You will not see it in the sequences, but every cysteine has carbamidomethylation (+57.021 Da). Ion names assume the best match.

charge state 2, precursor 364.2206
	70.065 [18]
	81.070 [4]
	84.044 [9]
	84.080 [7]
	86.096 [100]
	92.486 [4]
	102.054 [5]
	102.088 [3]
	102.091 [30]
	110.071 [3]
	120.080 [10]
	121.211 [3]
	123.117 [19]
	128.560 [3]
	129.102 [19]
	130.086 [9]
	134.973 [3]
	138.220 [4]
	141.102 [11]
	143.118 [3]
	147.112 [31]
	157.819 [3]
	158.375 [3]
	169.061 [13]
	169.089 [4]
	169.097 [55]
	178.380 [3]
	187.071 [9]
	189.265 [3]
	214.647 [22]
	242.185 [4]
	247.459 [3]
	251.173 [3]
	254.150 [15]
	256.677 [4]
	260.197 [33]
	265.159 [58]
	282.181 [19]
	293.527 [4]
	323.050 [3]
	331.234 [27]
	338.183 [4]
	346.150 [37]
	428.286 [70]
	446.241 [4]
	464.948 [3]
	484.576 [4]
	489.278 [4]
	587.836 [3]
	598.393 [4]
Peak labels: 147.112 y(1) +K | 260.197 y(2) +L | 331.234 y(3) +A | 428.286 y(4) +P | 214.647 y(4) 2+ | 598.393 y(6) +GI | 187.071 b(2) +EG | 129.102 y(1)-H2O | 130.086 y(1)-NH3 | 242.185 y(2)-H2O | 169.061 b(2)-H2O | 102.054 a(1) | 141.102 int. PA-CO | 169.097 int. PA | 282.181 int. IPA | 70.065 P immonium | 84.044 E-H2O immonium | 84.080 K-NH3 immonium | 86.096 L/I immonium
Peptide: EGIPALK
How sure: very high
Mods: none
Theoretical neutral mass: 726.4276 Da
Precursor mass error: -1.3 ppm
Intensity explained: 65%
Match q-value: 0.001

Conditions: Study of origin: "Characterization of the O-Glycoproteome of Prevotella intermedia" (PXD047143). The sample comes from Prevotella intermedia ATCC 25611 = DSM 20706. Experimental condition: strain: ATCC 25611. Digestion enzyme: trypsin. The instrument was Orbitrap Fusion Lumos.